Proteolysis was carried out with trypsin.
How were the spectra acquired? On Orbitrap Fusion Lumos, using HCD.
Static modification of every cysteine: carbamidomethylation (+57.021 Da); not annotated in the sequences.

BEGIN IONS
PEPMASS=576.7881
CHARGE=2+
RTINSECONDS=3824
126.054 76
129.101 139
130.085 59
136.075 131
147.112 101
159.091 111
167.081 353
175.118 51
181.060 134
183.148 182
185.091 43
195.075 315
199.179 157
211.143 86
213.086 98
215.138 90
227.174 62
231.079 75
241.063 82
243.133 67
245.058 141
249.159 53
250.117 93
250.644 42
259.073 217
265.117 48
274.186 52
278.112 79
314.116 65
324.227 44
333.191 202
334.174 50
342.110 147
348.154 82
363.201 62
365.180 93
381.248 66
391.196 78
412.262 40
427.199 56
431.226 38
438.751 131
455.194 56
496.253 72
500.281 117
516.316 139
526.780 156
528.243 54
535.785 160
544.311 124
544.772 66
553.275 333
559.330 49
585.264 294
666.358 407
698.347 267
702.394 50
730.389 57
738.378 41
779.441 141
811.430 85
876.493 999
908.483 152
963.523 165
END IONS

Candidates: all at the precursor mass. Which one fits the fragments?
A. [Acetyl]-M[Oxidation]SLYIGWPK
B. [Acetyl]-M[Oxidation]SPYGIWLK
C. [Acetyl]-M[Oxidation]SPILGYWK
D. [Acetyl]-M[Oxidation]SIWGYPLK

C. Matched b and y ion counts: 4 for A, 5 for B, 9 for C and 4 for D.

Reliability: firm
Peak labels: y1-H2O 129.101; y1-NH3 130.085; imm. Y 136.075; y1 147.112; imm. W 159.091; b2-CH4SO 213.086; b2-H2O 259.073; PIL internal 324.227; y2 333.191; LGY internal 334.174; PILG internal 381.248; y7^2 438.751; y3 496.253; PILGY internal 544.311; y4 553.275; y5 666.358; PILGYW internal 730.389; y6 779.441; y7 876.493; y8 963.523